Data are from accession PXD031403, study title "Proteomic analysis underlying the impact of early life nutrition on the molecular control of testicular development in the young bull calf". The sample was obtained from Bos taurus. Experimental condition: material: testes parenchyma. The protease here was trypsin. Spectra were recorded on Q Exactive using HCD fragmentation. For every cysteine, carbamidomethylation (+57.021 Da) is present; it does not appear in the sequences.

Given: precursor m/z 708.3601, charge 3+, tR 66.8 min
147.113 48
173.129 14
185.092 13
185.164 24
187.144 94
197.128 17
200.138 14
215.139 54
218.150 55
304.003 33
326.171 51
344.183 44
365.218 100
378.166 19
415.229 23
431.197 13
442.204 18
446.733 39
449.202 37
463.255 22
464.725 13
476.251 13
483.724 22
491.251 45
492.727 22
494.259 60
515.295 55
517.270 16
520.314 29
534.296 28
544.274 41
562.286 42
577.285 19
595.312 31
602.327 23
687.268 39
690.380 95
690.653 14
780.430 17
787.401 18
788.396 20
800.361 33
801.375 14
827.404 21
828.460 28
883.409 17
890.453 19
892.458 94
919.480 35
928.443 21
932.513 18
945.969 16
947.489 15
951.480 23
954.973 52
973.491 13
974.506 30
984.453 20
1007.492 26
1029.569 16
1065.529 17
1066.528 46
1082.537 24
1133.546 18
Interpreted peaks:
- y6, 690.380
- a2, 187.144
- b2, 215.139
- y16++, 954.973
- b3-H2O, 326.171
- y1, 147.113
- b3, 344.183
- y8, 919.480
- y9, 1082.537
- b8, 928.443
- y13-H2O++, 788.396
- y5, 577.285
- y15++, 890.453
- b2-H2O, 197.128
- y9-NH3, 1065.529
- y16-H2O++, 945.969
- b8++, 464.725
Proposed peptides:
* TLEGERNQIYTQLSEVDK (90%)
PTMs: none
Chemical formula: C90H147N25O34
Backbone bonds with an ion: 8 of 17
Order not shown by the fragments: T1-L2, G4-Q8, T11-Q12, S14-D17